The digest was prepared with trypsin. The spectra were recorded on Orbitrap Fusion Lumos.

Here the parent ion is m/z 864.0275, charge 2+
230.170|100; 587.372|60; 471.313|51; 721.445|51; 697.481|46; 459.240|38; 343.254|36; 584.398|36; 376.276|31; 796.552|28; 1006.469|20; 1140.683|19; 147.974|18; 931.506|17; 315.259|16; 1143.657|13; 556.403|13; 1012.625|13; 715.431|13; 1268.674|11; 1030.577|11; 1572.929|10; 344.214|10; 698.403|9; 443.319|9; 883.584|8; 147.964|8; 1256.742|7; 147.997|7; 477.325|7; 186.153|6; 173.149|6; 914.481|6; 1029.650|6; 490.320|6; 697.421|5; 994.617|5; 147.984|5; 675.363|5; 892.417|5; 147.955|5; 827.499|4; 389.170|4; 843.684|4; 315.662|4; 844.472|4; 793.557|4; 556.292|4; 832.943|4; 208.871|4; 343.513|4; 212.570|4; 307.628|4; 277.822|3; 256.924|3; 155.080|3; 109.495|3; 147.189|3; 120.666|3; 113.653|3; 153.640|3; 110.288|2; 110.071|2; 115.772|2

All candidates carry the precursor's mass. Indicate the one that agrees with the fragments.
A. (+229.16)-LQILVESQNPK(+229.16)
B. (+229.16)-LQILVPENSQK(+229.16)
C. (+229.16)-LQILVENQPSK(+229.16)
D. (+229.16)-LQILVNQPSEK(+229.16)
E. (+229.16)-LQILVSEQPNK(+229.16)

Pick E, (+229.16)-LQILVSEQPNK(+229.16).

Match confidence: firm, 99%
Fragment assignments:
ion	m/z
tag ion	230.170
a1	315.259
b1	343.254
y1	376.276
a2	443.319
b2	471.313
y2	490.320
a3	556.403
b3	584.398
y3	587.372
y4-H2O	697.421
b4	697.481
y4-NH3	698.403
y4	715.431
b5	796.552
y5	844.472
b6	883.584
y6-NH3	914.481
y6	931.506
b7-H2O	994.617
b7	1012.625
y7	1030.577
b8	1140.683
y8	1143.657
y9	1256.742